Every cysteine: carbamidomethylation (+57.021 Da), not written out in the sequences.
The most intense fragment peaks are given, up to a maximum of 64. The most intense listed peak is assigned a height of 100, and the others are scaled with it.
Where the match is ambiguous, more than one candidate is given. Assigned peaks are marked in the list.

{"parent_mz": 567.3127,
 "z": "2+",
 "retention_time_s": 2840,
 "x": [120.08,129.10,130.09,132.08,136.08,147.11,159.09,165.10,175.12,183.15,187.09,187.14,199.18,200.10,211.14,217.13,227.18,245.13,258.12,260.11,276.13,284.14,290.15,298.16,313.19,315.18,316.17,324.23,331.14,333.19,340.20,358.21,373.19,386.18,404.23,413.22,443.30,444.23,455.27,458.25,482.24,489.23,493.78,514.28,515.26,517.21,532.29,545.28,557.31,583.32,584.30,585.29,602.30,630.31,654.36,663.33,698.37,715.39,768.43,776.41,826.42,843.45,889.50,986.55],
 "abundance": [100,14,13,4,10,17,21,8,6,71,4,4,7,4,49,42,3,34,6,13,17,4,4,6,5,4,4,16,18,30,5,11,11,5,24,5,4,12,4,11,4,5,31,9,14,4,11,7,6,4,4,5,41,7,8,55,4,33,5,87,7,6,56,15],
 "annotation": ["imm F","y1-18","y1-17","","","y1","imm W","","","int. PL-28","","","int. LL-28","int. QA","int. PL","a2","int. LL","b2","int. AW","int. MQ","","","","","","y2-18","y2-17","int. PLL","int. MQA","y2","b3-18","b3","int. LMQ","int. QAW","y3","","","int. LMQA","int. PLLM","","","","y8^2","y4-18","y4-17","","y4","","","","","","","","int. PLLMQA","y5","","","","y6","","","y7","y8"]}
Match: FPLLMQAWK (confidence 99%)
Mods: none | Mass error: +0.5 ppm | Backbone bonds with an ion: 8 of 8 | Measured neutral mass: 1132.611 Da | Order not fixed by the main ion series: none

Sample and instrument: Sample species: Homo sapiens. Dissociation method: HCD.